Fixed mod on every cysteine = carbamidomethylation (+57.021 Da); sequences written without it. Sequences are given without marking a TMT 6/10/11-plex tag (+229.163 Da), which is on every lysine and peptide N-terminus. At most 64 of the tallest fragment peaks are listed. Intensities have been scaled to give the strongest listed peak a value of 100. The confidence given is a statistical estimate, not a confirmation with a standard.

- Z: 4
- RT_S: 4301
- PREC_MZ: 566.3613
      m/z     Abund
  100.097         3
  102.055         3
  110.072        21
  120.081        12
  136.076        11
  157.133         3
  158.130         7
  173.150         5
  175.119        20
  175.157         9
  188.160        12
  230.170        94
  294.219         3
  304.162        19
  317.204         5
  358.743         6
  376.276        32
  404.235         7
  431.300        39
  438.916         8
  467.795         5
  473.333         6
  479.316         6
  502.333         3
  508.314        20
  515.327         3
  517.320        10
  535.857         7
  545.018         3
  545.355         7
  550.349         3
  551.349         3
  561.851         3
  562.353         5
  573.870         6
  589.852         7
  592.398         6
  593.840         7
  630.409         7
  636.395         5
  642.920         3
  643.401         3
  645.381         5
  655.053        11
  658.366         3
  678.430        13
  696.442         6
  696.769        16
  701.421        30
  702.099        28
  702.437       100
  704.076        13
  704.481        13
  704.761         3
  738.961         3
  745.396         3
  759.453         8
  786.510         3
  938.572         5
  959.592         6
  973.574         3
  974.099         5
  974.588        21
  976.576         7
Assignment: SSLLEKGLDGAKK
Chance of being right: 99%
Formula: C90[13C]16H184N20[15N]4O28 | Monoisotopic mass: 2261.4130 Da | Backbone bonds with an ion: 9 of 12 | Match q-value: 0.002 | Source protein: Dermcidin (DCD, P81605) | Taxon: Homo sapiens | Measured neutral mass: 2261.416 Da
Peak identities:
y1: 376.276
y4²⁺: 431.300
y6²⁺: 545.355
y7²⁺: 573.870
y9³⁺: 545.018
b1: 317.204
b2: 404.235
b3: 517.320
b4: 630.409
b5: 759.453
b9²⁺: 701.421
y5-NH3: 959.592
b6-NH3²⁺: 550.349
precursor-H2O⁴⁺: 561.851
KGLD internal: 643.401
E immonium: 102.055
whole tag: 230.170

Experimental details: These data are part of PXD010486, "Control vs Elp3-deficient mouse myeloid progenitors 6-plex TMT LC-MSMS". The sample was sourced from Mus musculus. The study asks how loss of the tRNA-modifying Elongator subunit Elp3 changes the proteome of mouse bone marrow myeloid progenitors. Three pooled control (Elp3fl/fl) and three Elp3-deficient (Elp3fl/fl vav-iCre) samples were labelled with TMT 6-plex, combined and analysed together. Sample conditions: material: bone marrow myeloid progenitor cells (Lineage- Sca1- Kit+); genotypes mixed: control (Elp3 floxed) and Elp3-deficient (Elp3 floxed vav-iCre), 3 each. Protease: trypsin. The measurements were made on Q Exactive.